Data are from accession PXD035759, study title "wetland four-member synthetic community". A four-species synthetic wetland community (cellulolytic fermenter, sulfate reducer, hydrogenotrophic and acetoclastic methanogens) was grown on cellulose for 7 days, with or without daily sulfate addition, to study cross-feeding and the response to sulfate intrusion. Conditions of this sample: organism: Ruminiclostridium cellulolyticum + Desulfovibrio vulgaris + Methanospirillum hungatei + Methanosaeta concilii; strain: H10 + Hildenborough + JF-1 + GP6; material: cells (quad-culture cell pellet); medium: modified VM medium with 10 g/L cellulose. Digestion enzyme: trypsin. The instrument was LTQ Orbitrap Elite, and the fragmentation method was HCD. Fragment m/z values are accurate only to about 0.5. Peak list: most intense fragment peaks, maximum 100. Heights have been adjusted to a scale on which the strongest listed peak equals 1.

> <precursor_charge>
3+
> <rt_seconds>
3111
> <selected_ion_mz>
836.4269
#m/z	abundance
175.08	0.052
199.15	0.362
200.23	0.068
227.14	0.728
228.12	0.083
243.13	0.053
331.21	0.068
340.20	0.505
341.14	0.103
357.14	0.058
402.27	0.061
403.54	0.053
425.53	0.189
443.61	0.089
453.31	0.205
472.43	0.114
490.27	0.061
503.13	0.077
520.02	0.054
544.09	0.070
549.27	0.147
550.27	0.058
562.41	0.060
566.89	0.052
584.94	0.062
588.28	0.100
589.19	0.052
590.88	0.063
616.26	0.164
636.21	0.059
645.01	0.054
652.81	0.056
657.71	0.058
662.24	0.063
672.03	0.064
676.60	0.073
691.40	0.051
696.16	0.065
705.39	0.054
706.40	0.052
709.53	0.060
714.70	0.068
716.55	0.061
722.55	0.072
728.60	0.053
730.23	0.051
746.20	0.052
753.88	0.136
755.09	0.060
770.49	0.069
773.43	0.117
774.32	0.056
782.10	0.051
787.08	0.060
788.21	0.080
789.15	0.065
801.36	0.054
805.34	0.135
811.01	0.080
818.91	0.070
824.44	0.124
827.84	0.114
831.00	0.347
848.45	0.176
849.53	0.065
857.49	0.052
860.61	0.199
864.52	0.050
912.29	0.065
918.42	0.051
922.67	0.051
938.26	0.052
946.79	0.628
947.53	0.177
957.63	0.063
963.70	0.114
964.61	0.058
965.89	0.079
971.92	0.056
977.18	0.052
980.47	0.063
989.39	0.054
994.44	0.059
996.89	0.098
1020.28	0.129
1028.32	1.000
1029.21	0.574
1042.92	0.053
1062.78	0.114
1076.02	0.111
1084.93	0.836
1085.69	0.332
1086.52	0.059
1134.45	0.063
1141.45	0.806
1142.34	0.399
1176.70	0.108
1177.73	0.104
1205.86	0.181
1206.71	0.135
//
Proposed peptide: PEILYGDVNSDKNVDALDFAALK - very strong, 99%
Mods: none | Formula: C112H175N27O38 | Error: -0.1 ppm | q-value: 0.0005 | Observed mass: 2506.259 Da | Residues the ladder does not order: G6-D7, S10-D11, N13-V14, A16-D18, A21-K23
Ions assigned: 1028.32: y19^2+; 1084.93: y20^2+; 1141.45: y21^2+; 227.14: b2; 946.79: y18^2+; 340.20: b3; 199.15: a2; 453.31: b4; 860.61: y16^2+; 1205.86: y22^2+; 848.45: y8; 616.26: b5; 549.27: y5; 753.88: y14^2+; 963.70: y9; 1076.02: y20-NH3^2+ or y20-H2O^2+; 1176.70: y11; 588.28: a5; 811.01: y15^2+; 331.21: y3; 849.53: y8 iso1; 402.27: y4; 550.27: y5 iso1; 964.61: y9 iso1; 652.81: y12^2+; 243.13: y2-NH3